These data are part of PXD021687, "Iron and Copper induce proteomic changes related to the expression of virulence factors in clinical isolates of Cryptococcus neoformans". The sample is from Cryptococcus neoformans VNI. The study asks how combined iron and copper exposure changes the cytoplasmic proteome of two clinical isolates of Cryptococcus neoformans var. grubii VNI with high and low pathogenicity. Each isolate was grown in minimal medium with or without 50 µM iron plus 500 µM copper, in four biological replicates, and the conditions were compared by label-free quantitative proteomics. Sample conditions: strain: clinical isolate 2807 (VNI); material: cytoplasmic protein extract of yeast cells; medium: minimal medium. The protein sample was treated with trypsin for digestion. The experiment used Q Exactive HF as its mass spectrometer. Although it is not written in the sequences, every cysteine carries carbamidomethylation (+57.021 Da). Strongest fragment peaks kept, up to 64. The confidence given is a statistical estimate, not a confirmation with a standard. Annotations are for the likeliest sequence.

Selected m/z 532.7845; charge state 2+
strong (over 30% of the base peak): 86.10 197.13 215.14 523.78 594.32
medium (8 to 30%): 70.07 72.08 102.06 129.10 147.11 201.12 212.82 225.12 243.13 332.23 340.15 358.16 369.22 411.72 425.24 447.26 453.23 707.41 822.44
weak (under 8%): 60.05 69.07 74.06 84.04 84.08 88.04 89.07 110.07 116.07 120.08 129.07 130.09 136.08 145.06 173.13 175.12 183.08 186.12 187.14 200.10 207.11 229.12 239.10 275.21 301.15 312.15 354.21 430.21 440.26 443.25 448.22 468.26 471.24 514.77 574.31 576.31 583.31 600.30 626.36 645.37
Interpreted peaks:
ion	m/z
y1 +K	147.11
y2 +K	275.21
y3 +G	332.23
y4 +D	447.26
y5 +F	594.32
y6 +I	707.41
y6^2+	354.21
y7 +D	822.44
y7^2+	411.72
y8^2+ +L	468.26
b2 +EL	243.13
b3 +D	358.16
b4 +I	471.24
y1-18	129.10
y1-17	130.09
y5-18	576.31
b2-18	225.12
b3-18	340.15
b4-18	453.23
b5-18	600.30
a1	102.06
a2	215.14
a4	443.25
precursor-18^2+	523.78
internal-GK	186.12
internal-LD-28	201.12
internal-LD	229.12
internal-DGK	301.15
internal-FDGK	448.22
immonium E-18	84.04
immonium K-17	84.08
immonium L/I	86.10
immonium D	88.04
immonium F	120.08
Peptide candidates:
* ELDIFDGKK | 0.99
Mods: none; Monoisotopic mass: 1063.5550 Da; Error: -0.5 ppm; Explained intensity: 78%; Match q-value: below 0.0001; Measured neutral mass: 1063.554 Da; Residues the ladder does not order: none